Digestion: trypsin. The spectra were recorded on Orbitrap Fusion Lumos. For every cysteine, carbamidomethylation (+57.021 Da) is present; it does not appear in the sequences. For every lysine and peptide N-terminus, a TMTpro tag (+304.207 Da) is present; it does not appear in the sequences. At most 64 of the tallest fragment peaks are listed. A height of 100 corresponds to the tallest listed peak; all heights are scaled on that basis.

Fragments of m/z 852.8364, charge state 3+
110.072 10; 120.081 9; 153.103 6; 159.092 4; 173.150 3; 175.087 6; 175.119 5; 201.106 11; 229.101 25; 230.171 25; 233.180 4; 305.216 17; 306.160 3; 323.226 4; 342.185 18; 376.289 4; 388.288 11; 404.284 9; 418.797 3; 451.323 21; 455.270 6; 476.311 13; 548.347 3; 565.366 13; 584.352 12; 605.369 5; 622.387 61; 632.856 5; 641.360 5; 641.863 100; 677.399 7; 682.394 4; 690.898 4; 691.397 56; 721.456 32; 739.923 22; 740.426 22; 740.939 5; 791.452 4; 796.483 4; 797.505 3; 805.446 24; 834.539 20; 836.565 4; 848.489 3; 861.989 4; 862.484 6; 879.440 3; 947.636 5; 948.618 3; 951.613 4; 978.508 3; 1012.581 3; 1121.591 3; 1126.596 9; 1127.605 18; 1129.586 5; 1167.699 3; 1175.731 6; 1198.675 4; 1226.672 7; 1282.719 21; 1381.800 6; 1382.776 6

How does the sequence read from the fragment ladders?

For the precursor at m/z 852.8364 in charge state 3+, the neutral mass is 2555.487 Da.

y series read C-terminus first; origin at water plus a proton (19.018):
y1 451.323: +432.305 = K(+304.21)
y2 565.366: +114.043 = N
y3 622.387: +57.021 = G
y4 721.456: +99.069 = V
y5 834.539: +113.083 = L/I
y6 947.636: +113.097 = L/I
y8 1175.731: +228.095 = tentatively D + L/I, or E + V, or M + P, or N + N, order unknown
MH+ - last y ion: 1380.76 = a gap that this step does not resolve

b series, N-terminal end first, starting from the mass of a proton (1.007):
b1 404.284: +403.277 = V with the terminal +304.21
b3 951.613: +547.329 = tentatively D + K(+304.21), order unknown
b5 1167.699: +216.086 = tentatively D + T, or E + S, order unknown
b6 1282.719: +115.020 = D
b7 1381.800: +99.081 = V

Putting the steps together: V[547.329][216.086]DV[228.095]LLVGNK. This is not a full sequence. I and L are not distinguished.

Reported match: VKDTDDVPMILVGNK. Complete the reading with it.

547.329: K(+304.21)D, 547.329 by calculation
216.086: TD, 216.075 by calculation
228.095: PM, 228.093 by calculation
Peptide mass: 2555.481 Da (calculated).

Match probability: 99%
Marked peaks: 451.323 is y1 | 565.366 is y2 | 622.387 is y3 | 721.456 is y4 | 834.539 is y5 | 947.636 is y6 | 1175.731 is y8 | 404.284 is b1 | 418.797 is b2^2 | 951.613 is b3 | 476.311 is b3^2 | 1167.699 is b5 | 584.352 is b5^2 | 1282.719 is b6 | 641.863 is b6^2 | 1381.800 is b7 | 691.397 is b7^2 | 739.923 is b8^2 | 805.446 is b9^2 | 861.989 is b10^2 | 605.369 is y3-NH3 | 632.856 is b6-H2O^2 | 682.394 is b7-H2O^2 | 376.289 is a1 | 201.106 is internal-PM-CO | 229.101 is internal-PM | 342.185 is internal-PMI | 455.270 is internal-PMIL | 305.216 is cleaved tag | 740.426 is b8^2 M+1 | 862.484 is b10^2 M+1